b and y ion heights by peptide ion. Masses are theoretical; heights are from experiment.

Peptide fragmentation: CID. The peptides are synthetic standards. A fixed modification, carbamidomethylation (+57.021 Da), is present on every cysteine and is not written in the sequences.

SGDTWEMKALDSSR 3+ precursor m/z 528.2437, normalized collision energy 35
175.10	8	y3^2+
175.12	8	y1
232.61	9	y4^2+
260.09	124	b3
262.15	15	y2
289.15	35	y5^2+
324.67	19	y6^2+
349.18	162	y3
361.14	130	b4
388.72	149	y7^2+
454.24	291	y8^2+
464.21	607	y4
468.20	48	b8^2+
503.72	119	b9^2+
518.76	210	y9^2+
547.21	89	b5
560.26	159	b10^2+
577.29	157	y5
611.80	453	y10^2+
617.77	80	b11^2+
648.33	159	y6
661.29	22	b12^2+
662.32	683	y11^2+
676.26	59	b6
719.84	999	y12^2+
748.35	250	y13^2+
776.43	9	y7
807.30	52	b7
907.47	7	y8
935.39	19	b8
1006.43	71	b9
1036.51	3	y9
1119.51	4	b10
1234.54	1	b11

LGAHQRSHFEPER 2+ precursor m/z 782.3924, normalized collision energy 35
242.15	7	b3
304.16	4	y2
379.21	79	b4
401.21	746	y3
507.27	111	b5
517.77	33	b9^2+
529.26	7	y8^2+
530.26	74	y4
582.29	49	b10^2+
593.29	12	y9^2+
630.82	18	b11^2+
661.82	37	y10^2+
663.37	146	b6
677.33	140	y5
697.34	47	y11^2+
725.85	57	y12^2+
750.40	100	b7
814.38	98	y6
887.46	105	b8
901.42	265	y7
1034.53	207	b9
1057.52	9	y8
1163.57	999	b10
1260.62	14	b11
1389.67	356	b12

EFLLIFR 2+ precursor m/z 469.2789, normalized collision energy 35
175.12	36	y1
274.68	12	y4^2+
277.12	44	b2
322.19	999	y2
331.22	39	y5^2+
390.20	34	b3
404.76	11	y6^2+
435.27	628	y3
503.29	34	b4
548.36	150	y4
616.37	24	b5
661.44	103	y5
763.44	14	b6
808.51	3	y6